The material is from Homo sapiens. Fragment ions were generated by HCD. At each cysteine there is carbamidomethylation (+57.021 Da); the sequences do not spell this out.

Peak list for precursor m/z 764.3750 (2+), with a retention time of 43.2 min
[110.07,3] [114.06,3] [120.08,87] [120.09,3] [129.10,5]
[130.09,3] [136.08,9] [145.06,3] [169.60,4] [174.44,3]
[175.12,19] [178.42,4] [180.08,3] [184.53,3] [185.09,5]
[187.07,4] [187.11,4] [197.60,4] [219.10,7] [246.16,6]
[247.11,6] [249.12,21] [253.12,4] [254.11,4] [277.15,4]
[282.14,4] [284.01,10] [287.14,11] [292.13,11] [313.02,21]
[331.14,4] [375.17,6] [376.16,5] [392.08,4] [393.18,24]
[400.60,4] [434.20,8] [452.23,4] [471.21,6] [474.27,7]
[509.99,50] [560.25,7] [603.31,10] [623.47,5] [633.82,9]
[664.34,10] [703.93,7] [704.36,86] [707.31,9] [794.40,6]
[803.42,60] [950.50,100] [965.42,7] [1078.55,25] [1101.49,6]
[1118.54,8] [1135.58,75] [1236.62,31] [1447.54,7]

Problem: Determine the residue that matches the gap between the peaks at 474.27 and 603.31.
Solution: That is a gap of 129.04, so it matches glutamate (E) (residue mass 129.04).

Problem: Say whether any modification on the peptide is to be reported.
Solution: No, none.

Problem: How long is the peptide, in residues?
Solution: Its length is 14 residues.

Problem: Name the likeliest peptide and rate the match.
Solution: SGFTGQFVTEEVAR, high, 99%

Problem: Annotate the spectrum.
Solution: 175.12 y1+; 246.16 y2+; 474.27 y4+; 603.31 y5+; 704.36 y6+; 803.42 y7+; 950.50 y8+; 1078.55 y9+; 1135.58 y10+; 1236.62 y11+; 145.06 b2+; 292.13 b3+; 393.18 b4+; 1118.54 y10-NH3+; 375.17 b4-H2O+; 560.25 b6-H2O+; 707.31 b7-H2O+; 249.12 internal FT; 287.14 internal TGQ; 434.20 internal FTGQ; 120.08 immonium F

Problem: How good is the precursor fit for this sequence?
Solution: Error in ppm: -0.7 (calculated m/z 764.3755).

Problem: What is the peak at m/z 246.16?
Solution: For m/z 246.16, the assignment is y2+: the last 2 residues (AR), charge 1+.